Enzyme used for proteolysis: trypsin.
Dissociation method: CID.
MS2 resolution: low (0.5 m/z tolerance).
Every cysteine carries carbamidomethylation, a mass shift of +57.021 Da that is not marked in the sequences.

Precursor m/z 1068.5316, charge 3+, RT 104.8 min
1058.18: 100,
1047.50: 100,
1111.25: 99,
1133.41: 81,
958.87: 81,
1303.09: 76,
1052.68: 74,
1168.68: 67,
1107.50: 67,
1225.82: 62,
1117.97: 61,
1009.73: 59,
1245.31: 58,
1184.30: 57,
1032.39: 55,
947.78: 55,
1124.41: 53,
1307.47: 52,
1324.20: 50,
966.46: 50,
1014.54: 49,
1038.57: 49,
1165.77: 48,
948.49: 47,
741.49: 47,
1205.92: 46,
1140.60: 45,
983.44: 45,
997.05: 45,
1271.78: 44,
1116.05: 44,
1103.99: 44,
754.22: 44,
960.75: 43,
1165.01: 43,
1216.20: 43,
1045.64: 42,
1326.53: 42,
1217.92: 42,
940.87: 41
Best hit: LVGVGPEALGLQEFLDGGYFSGELYLDESK at M+1
Assignment confidence: 0.55
Could also be: nothing close
Neutral mass: 3202.573 Da (M+1 peak)
Assigned peaks: 754.22 y_6, 958.87 b_19^2+, 1032.39 b_20^2+, 1103.99 b_22^2+, 1140.60 y_10, 1168.68 b_23^2+, 1184.30 y_21^2+